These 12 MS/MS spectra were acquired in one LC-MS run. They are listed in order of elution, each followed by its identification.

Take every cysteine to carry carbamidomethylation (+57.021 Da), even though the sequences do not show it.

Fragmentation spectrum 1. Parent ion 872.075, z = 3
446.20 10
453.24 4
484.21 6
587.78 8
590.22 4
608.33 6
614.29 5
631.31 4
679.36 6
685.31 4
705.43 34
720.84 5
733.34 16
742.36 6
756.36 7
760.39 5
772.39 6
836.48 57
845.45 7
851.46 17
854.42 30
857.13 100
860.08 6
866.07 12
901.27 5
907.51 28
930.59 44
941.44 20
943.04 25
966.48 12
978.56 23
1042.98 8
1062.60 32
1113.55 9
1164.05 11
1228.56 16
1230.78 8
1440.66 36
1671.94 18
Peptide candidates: {"SSIDKSDPTKDPDDFDTAATATTSK": "90%"}
Fragment assignments:
* 587.78 = b11^2+
* 590.22 = int(PDDFD)
* 608.33 = y6
* 679.36 = y7
* 685.31 = b13-17^2+
* 720.84 = y14^2+
* 733.34 = b7
* 851.46 = y9
* 866.07 = prec-18^3+
* 941.44 = y18^2+
* 966.48 = y10
* 1113.55 = y11
* 1164.05 = y22^2+
* 1228.56 = y12
* 1440.66 = y14

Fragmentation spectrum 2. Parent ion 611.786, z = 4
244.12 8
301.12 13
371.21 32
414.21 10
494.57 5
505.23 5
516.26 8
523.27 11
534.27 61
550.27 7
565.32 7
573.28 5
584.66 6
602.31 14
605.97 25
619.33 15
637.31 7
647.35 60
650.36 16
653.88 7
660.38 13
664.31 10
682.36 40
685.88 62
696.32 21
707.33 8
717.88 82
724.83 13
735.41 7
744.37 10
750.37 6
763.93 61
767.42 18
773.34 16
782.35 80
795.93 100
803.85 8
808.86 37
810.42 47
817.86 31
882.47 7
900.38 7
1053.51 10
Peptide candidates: {"YGLEHKENFSGEGDAYIYHSK": "90%"}
Fragment assignments:
* 516.26 = y4-18
* 534.27 = y4
* 647.35 = y5
* 696.32 = b12^2+
* 724.83 = b13^2+
* 773.34 = b14-18^2+
* 782.35 = b14^2+
* 808.86 = b15-18^2+
* 810.42 = y6
* 817.86 = b15^2+
* 1053.51 = y9

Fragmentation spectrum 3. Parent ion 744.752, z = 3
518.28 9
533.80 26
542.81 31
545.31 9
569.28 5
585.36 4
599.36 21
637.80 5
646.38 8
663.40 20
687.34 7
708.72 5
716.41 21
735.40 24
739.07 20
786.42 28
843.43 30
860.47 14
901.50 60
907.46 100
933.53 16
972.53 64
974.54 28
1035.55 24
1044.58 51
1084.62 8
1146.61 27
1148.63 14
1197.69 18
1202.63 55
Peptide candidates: {"SGPRSTTVGKLLKPLNSEYGK": "90%"}
Fragment assignments:
* 518.28 = y9^2+
* 533.80 = b11-18^2+
* 542.81 = b11^2+
* 569.28 = b6-17
* 599.36 = b12^2+
* 663.40 = b13^2+
* 687.34 = b7
* 739.07 = prec-17^3+
* 786.42 = b8
* 843.43 = b9
* 907.46 = y8
* 933.53 = b18^2+
* 1035.55 = y9
* 1044.58 = y19^2+
* 1084.62 = b11
* 1148.63 = y10
* 1197.69 = b12

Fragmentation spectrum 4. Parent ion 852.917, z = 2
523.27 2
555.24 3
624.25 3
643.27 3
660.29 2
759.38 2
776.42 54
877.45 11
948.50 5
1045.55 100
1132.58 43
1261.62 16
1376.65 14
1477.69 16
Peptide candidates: {"LNTDESPATPGQYGVR": "99%"}
Fragment assignments:
* 523.27 = y10^2+
* 555.24 = b5-18
* 643.27 = b6-17
* 660.29 = b6
* 759.38 = y7-17
* 776.42 = y7
* 877.45 = y8
* 948.50 = y9
* 1045.55 = y10
* 1132.58 = y11
* 1261.62 = y12
* 1376.65 = y13
* 1477.69 = y14

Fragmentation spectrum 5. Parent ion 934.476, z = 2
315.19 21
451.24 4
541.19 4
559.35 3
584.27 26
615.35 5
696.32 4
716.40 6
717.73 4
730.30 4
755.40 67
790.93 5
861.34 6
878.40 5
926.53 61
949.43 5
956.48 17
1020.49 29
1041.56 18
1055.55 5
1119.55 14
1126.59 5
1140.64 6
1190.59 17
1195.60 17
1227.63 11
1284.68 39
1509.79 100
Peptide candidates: {"[Acetyl]-ASSAPQGSVDPLTGKDPAK": "90%"}
Fragment assignments:
* 584.27 = b6
* 615.35 = y6
* 716.40 = y7
* 755.40 = y15^2+
* 790.93 = y16^2+
* 926.53 = y9
* 1041.56 = y10
* 1140.64 = y11
* 1284.68 = y13
* 1509.79 = y15

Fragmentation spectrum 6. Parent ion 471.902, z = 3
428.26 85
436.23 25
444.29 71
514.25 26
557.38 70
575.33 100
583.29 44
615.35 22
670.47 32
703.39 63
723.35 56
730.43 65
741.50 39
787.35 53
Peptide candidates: {"TINANIGM[Oxidation]FGTMK": "90%"}
Fragment assignments:
* 436.23 = y4
* 514.25 = b5
* 583.29 = y5
* 723.35 = y7-64
* 787.35 = y7

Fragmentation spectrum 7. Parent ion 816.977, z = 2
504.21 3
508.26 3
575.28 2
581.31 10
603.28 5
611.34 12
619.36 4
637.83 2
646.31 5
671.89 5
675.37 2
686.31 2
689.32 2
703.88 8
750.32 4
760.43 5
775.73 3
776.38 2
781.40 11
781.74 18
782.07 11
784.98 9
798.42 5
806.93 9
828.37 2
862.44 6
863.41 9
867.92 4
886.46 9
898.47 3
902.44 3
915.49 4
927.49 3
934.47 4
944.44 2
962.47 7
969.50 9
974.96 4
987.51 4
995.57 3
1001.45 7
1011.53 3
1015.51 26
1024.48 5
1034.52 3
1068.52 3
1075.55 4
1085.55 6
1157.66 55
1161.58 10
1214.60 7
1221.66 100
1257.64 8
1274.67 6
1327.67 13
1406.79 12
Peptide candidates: {"IIGKPENYVM[Oxidation]IVLK": "99%"}
Fragment assignments:
* 504.21 = int(PENY)
* 581.31 = b10^2+
* 603.28 = int(PENYV)
* 611.34 = y10^2+
* 671.89 = y12-64^2+
* 675.37 = y11^2+
* 703.88 = y12^2+
* 760.43 = y13^2+
* 784.98 = prec-64^2+
* 898.47 = b8-17
* 915.49 = b8
* 995.57 = y8
* 1161.58 = b10
* 1221.66 = y10
* 1257.64 = b11-17
* 1274.67 = b11
* 1406.79 = y12

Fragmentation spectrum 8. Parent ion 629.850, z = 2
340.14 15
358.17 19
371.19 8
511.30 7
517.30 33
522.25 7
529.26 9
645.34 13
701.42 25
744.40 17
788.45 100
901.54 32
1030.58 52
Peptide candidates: {"EVEISAIGAEIK": "90%"}
Fragment assignments:
* 340.14 = b3-18
* 358.17 = b3
* 517.30 = y5
* 701.42 = y7
* 788.45 = y8
* 901.54 = y9
* 1030.58 = y10

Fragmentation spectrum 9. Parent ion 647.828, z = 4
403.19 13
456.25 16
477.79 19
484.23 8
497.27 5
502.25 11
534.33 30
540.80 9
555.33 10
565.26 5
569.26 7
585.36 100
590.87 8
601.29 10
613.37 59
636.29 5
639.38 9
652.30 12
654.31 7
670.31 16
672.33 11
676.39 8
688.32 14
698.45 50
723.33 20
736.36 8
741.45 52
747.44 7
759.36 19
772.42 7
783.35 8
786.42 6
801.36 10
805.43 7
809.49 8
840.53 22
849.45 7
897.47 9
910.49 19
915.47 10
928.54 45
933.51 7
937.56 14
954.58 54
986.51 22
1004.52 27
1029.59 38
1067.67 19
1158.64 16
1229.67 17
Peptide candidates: {"ATTEVGEAPATTTEAETTELPEIVK": "90%"}
Fragment assignments:
* 403.19 = b4
* 456.25 = y8-17^2+
* 502.25 = b5
* 585.36 = y5
* 601.29 = int(PATTTE)
* 670.31 = b7-18
* 688.32 = b7
* 698.45 = y6
* 759.36 = b8
* 809.49 = y7-18
* 915.47 = y17^2+
* 928.54 = y8
* 1029.59 = y9
* 1158.64 = y10
* 1229.67 = y11
Looks chimeric with: DIINVKPLIDR/2 at m/z 648.39, with y5 613.37, y7 840.53, y8 954.58, y9 1067.67

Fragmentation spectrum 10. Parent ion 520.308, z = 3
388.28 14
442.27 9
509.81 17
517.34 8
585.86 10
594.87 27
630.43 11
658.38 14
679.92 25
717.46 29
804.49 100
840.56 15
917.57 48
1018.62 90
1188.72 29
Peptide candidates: {"AEGLGLTLSSLEKLK": "99%"}
Fragment assignments:
* 388.28 = y3
* 509.81 = y9^2+
* 517.34 = y4
* 585.86 = y11-18^2+
* 594.87 = y11^2+
* 630.43 = y5
* 679.92 = y13^2+
* 717.46 = y6
* 804.49 = y7
* 917.57 = y8
* 1018.62 = y9
* 1188.72 = y11

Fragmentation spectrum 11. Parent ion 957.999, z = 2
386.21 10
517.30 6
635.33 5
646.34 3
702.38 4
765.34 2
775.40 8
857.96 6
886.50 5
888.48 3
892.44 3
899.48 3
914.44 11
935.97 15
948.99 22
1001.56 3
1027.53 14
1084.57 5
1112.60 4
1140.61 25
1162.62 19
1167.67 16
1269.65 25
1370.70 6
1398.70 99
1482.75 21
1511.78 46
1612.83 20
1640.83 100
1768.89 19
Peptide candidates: {"AELWREELIEEIEQK": "99%"}
Fragment assignments:
* 386.21 = y3-18
* 517.30 = y4
* 635.33 = b10^2+
* 646.34 = y5
* 775.40 = y6
* 857.96 = y13^2+
* 888.48 = y7
* 914.44 = b7
* 948.99 = prec-18^2+
* 1001.56 = y8
* 1027.53 = b8
* 1112.60 = y9-18
* 1140.61 = b9
* 1269.65 = b10
* 1370.70 = a11
* 1398.70 = b11
* 1511.78 = b12
* 1612.83 = a13
* 1640.83 = b13
* 1768.89 = b14

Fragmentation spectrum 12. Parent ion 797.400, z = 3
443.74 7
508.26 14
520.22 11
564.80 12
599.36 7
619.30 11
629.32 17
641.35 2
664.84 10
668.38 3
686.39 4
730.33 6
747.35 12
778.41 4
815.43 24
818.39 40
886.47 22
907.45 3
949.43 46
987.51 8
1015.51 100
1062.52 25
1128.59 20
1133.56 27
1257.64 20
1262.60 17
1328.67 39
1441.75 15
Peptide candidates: {"RLESLSEAELEALMAQVDEEK": "99%"}
Fragment assignments:
* 443.74 = b8^2+
* 508.26 = b9^2+
* 520.22 = y4
* 564.80 = b10^2+
* 599.36 = b5
* 619.30 = y5
* 629.32 = b11^2+
* 664.84 = b12^2+
* 668.38 = b6-18
* 686.39 = b6
* 730.33 = y6-17
* 747.35 = y6
* 815.43 = b7
* 818.39 = y7
* 886.47 = b8
* 949.43 = y8
* 987.51 = a9
* 1015.51 = b9
* 1062.52 = y9
* 1128.59 = b10
* 1133.56 = y10
* 1257.64 = b11
* 1262.60 = y11
* 1328.67 = b12
* 1441.75 = b13

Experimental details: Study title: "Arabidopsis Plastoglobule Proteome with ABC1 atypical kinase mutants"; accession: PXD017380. Sample species: Arabidopsis thaliana. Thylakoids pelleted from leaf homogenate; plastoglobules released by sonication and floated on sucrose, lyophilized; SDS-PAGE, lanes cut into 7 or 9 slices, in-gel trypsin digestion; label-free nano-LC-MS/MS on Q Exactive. Sample details: strain: Col-0; time: 2.5 weeks growth; medium: soil, 16 hour photoperiod. Peptides were produced with trypsin as the protease. Instrument used: Q Exactive.